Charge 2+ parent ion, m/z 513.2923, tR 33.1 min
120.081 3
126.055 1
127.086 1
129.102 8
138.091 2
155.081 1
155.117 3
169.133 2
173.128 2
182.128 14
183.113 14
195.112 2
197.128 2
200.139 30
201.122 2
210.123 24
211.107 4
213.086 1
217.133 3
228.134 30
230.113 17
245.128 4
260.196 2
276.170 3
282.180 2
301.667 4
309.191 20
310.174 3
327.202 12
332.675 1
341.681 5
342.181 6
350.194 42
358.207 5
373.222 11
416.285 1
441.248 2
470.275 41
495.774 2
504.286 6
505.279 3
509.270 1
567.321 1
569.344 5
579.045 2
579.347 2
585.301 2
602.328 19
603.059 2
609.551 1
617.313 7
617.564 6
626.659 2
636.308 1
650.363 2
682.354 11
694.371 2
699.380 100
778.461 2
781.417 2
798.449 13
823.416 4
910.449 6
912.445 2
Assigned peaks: imm. F at 120.081 | internal VP-CO at 169.133 | internal PP at 195.112 | internal VP at 197.128 | a2 at 200.139 | b2-H2O at 210.123 | b2-NH3 at 211.107 | y2-NH3 at 213.086 | internal PF-CO at 217.133 | b2 at 228.134 | y2 at 230.113 | internal PF at 245.128 | internal FK at 276.170 | y5++ at 301.667 | b3-H2O at 309.191 | b3-NH3 at 310.174 | b3 at 327.202 | y6-NH3++ at 341.681 | internal PPF at 342.181 | y6++ at 350.194 | y3 at 358.207 | internal PFK at 373.222 | internal VPPF at 441.248 | internal PPFK at 470.275 | prec-H2O++ at 504.286 | y4 at 505.279 | y5-NH3 at 585.301 | y5 at 602.328 | b6-H2O at 650.363 | y6-NH3 at 682.354 | y6 at 699.380 | b7-H2O at 778.461 | y7-NH3 at 781.417 | y7 at 798.449
Interpretation: QVVPPFKPN
P(correct): 99%
Mods: none | Error: -0.5 ppm | Matched intensity: 81% | Cleavages seen: 6 of 8 | From protein: Protein kinase C iota type (PRKCI, P41743) | Residues: 534-542 | Taxon: Homo sapiens | Observed mass: 1024.570 Da | Order not fixed by the main ion series: Q1-V2, P8-N9

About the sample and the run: The biological source of the sample is Homo sapiens. Peptides were fragmented with HCD.